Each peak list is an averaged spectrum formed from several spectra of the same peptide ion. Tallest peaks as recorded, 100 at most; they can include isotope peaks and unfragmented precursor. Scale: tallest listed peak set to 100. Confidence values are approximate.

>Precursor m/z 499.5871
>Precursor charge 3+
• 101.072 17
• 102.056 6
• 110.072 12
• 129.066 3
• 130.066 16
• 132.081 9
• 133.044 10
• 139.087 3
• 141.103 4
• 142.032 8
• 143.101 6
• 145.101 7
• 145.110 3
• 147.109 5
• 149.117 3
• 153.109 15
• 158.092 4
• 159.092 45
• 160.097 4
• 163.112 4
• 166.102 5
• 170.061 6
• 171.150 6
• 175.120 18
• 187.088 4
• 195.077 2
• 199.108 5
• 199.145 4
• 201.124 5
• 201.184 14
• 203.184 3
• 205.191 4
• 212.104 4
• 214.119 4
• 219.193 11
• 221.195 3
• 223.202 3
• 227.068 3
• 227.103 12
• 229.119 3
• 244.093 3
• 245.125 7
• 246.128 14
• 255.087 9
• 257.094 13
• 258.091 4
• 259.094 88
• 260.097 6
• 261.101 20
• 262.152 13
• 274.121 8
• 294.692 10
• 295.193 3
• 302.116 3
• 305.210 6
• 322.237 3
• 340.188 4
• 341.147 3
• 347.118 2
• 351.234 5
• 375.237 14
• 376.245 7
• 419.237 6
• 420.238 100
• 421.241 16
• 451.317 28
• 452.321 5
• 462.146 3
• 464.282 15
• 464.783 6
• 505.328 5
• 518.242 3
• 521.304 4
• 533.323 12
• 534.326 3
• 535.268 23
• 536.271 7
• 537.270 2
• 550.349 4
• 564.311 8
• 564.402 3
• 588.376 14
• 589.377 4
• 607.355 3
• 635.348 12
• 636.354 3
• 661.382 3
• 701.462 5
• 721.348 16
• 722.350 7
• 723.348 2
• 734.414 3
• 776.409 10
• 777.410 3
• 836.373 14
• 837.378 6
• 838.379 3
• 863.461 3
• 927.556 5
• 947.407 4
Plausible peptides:
1) [iTRAQ8plex]-DIQDWC[Carbamidomethyl]ISR | high, 99%
Explained intensity: 42%
Bonds covered: 8 of 8
Source protein: Valine--tRNA ligase (valS, P07118)
Location: 419-427
Order not fixed by the main ion series: none
Fragment ions: 101.072 immonium Q, 133.044 immonium C(cam), 158.092 y1-NH3, 159.092 immonium W, 160.097 immonium W isotope, 175.120 y1, 245.125 y2-NH3, 262.152 y2, 305.210 whole tag, 375.237 y3, 376.245 y3 isotope, 420.238 b1, 421.241 b1 isotope, 462.146 int DWC[Carbamidomethyl], 505.328 a2, 518.242 y4-NH3, 533.323 b2, 534.326 b2 isotope, 535.268 y4, 536.271 y4 isotope, 537.270 y4 2nd isotope, 661.382 b3, 721.348 y5, 722.350 y5 isotope, 723.348 y5 2nd isotope, 776.409 b4, 777.410 b4 isotope, 836.373 y6, 837.378 y6 isotope, 838.379 y6 2nd isotope, 947.407 y7-NH3

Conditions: The origin of the sample is Escherichia coli. Fragmentation method: HCD.